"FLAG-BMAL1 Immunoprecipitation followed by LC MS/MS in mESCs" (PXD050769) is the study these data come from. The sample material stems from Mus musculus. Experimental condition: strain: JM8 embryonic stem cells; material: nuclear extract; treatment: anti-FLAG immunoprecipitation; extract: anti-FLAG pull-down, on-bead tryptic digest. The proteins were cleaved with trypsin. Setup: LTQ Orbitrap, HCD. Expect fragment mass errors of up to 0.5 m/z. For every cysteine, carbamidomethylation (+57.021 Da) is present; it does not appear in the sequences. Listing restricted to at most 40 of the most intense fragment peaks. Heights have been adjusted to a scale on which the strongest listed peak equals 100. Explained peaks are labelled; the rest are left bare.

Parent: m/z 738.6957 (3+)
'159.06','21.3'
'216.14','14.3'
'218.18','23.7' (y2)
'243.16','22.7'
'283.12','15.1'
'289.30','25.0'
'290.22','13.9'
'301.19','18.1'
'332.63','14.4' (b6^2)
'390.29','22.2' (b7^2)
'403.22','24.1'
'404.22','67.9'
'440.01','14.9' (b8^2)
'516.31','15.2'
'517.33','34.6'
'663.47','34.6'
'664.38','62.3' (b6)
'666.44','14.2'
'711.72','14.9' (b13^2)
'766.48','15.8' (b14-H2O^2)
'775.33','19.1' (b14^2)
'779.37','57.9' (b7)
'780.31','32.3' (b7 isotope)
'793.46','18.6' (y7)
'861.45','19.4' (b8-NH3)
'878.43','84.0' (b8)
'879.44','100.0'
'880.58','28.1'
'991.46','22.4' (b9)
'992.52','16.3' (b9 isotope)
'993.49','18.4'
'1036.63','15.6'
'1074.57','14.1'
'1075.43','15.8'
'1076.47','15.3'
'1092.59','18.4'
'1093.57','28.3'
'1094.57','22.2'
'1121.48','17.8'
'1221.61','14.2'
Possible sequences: {"LGEHNIN[Deamidated]VLEGN[Deamidated]EQFVNSAK": "25%", "LGEHNIN[Deamidated]VLEGNEQFVN[Deamidated]SAK": "25%", "other": "50%"}